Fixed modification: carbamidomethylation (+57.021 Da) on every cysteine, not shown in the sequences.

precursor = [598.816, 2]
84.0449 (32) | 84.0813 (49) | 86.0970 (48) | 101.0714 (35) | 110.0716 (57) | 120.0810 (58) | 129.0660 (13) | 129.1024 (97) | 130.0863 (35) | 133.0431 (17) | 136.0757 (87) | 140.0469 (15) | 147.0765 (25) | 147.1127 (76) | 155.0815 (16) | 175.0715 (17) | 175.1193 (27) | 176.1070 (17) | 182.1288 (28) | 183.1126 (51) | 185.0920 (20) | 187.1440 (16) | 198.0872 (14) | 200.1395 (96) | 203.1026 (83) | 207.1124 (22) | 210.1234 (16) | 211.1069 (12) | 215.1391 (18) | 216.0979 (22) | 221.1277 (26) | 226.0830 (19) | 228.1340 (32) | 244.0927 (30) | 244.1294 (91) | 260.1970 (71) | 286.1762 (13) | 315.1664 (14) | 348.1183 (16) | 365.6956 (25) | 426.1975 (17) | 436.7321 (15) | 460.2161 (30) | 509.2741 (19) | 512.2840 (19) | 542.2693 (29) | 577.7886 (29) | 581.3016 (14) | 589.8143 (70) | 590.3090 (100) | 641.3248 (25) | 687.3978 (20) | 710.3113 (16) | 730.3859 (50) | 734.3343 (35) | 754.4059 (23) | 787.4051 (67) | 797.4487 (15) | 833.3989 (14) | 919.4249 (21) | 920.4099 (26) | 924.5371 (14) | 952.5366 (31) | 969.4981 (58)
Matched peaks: 147.1127: y1 +K, 260.1970: y2 +L, 512.2840: y4 +HD, 641.3248: y5 +E, 754.4059: y6 +I, 969.4981: y8 +SQ, 228.1340: b2 +QV, 315.1664: b3 +S, 129.1024: y1-H2O, 130.0863: y1-NH3, 210.1234: b2-H2O, 211.1069: b2-NH3, 426.1975: b4-NH3, 919.4249: b8-H2O, 920.4099: b8-NH3, 460.2161: b8-H2O²⁺, 101.0714: a1, 200.1395: a2, 589.8143: parent-H2O²⁺, 590.3090: parent-NH3²⁺, 84.0449: imm E-H2O, 84.0813: imm K-NH3, 86.0970: imm L/I, 110.0716: imm H
Top candidate: QVSQIEHDLK
Confidence: 99%
Calculated monoisotopic mass: 1195.6197 Da
Matched intensity: 48%
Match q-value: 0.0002
Protein: V-type proton ATPase subunit C (NEMVEDRAFT_v1g160000, A7RL79)
Location: 125-134
Protein's organism: Nematostella vectensis
Precursor neutral mass: 1195.617 Da
Residues the ladder does not order: Q1-V2, H7-D8

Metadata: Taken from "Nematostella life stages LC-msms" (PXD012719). Sample source (organism): Nematostella vectensis. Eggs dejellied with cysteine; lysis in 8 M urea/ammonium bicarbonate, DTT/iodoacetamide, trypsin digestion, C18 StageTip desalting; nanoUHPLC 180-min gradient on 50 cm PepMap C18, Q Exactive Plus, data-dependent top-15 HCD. Proteolysis: trypsin. Fragmentation technique: HCD.